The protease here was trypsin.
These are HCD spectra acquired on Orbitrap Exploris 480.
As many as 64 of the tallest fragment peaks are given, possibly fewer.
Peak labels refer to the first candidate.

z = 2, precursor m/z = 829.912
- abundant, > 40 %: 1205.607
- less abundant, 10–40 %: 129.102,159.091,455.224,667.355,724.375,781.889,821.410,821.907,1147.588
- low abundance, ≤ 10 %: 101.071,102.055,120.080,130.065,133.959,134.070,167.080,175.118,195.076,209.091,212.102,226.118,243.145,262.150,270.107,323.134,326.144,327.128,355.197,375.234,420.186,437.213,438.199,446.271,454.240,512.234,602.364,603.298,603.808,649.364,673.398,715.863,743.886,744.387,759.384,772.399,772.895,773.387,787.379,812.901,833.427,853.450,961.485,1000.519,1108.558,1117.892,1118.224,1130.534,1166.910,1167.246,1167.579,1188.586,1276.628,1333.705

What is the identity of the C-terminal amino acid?
K = lysine.

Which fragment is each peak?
[(102.06, "imm E"), (120.08, "imm F"), (129.10, "y1-H2O"), (270.11, "b3"), (512.23, "b5"), (649.36, "y6"), (743.89, "y13++"), (744.39, "y13++ isotope"), (772.40, "y14++"), (772.90, "y14++ isotope"), (853.45, "y8"), (1000.52, "y9"), (1147.59, "y10"), (1276.63, "y11")]

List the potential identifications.
DGPLEFFGFSTSARK
Probability correct: 99%

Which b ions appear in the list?
b3 and b5.

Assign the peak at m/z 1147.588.
The ion at m/z 1147.588 is y10, corresponding to the last 10 residues (FFGFSTSARK), charge 1+.